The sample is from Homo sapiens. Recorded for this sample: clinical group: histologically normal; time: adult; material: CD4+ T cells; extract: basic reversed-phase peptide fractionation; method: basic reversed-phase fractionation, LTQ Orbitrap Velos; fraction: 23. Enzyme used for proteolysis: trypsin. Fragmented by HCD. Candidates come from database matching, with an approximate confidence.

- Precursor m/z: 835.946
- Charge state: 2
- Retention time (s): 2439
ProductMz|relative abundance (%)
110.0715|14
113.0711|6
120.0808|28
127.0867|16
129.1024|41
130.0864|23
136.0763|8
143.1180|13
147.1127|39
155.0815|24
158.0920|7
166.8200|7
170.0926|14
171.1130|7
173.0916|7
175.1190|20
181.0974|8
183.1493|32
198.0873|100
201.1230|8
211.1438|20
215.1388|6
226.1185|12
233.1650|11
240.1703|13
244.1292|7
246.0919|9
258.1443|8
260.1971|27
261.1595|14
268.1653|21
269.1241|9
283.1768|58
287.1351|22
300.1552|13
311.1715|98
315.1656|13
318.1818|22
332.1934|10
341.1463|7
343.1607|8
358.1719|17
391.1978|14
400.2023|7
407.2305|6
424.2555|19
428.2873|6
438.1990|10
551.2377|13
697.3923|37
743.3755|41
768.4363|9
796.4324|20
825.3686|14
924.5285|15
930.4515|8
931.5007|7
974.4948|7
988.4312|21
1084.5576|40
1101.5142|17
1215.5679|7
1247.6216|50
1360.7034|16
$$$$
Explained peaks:
* 147.1127 = y1 +K
* 260.1971 = y2 +L
* 697.3923 = y6
* 924.5285 = y8 +AR
* 1084.5576 = y9 +C[Carbamidomethyl]
* 1247.6216 = y10 +Y
* 1360.7034 = y11 +L
* 198.0873 = b2 +[Carbamyl]-GP
* 311.1715 = b3 +L
* 424.2555 = b4 +L
* 974.4948 = b8
* 129.1024 = y1-H2O
* 130.0864 = y1-NH3
* 170.0926 = a2
* 283.1768 = a3
* 183.1493 = internal PL-CO
* 211.1438 = internal PL
* 226.1185 = internal PQ
* 341.1463 = internal PQD
* 438.1990 = internal PPQD
* 551.2377 = internal YC[Carbamidomethyl]AR
* 136.0763 = immonium Y
Peptide candidates:
#1 [Carbamyl]-GPLLYC[Carbamidomethyl]ARPPQDLK - highly likely
Elemental formula: C74H119N21O21S
Share of listed intensity explained: 56%
Protein match: Leucine-rich repeat-containing protein 47 (LRRC47, Q8N1G4)
Residues: 385-398
Taxon: Homo sapiens
Precursor neutral mass: 1669.877 Da
Order not shown by the fragments: G1-P2, A7-R8, P9-D12